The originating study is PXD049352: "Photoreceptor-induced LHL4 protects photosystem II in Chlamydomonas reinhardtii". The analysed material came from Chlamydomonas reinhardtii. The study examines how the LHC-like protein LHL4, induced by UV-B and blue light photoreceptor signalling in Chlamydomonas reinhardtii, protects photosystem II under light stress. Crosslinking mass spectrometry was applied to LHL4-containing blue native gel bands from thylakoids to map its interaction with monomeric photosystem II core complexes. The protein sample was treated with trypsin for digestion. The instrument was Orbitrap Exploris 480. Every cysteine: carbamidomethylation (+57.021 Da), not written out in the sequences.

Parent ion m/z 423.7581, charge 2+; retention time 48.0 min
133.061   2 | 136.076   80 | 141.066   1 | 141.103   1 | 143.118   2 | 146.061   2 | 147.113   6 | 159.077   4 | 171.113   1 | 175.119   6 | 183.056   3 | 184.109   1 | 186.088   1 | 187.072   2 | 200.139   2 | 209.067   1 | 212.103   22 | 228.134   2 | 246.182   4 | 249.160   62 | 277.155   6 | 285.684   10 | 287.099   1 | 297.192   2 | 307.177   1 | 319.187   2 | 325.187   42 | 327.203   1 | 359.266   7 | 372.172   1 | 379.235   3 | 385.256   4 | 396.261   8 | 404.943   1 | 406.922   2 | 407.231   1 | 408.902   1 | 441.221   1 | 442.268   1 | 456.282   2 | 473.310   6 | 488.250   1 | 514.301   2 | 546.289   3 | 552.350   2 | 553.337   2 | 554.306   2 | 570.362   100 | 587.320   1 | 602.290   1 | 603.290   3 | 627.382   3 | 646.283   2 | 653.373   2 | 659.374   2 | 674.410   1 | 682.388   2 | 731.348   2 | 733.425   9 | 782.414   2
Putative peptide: LYPNLVK
Estimated probability: 99%
Molecular formula: C41H67N9O10
Precursor mass error: +0.7 ppm
Explained intensity: 81%
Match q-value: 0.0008
Organism: Chlamydomonas reinhardtii
Order not fixed by the main ion series: none
Assigned peaks: 147.113 [y1 +K] | 246.182 [y2 +V] | 359.266 [y3 +L] | 473.310 [y4 +N] | 570.362 [y5 +P] | 285.684 [y5^2] | 733.425 [y6 +Y] | 277.155 [b2 +LY] | 488.250 [b4 +PN] | 456.282 [y4-NH3] | 553.337 [y5-NH3] | 682.388 [b6-H2O] | 249.160 [a2] | 184.109 [int. PN-CO] | 200.139 [int. NL-CO] | 212.103 [int. PN] | 228.134 [int. NL] | 325.187 [int. PNL] | 327.203 [int. NLV] | 136.076 [immonium Y]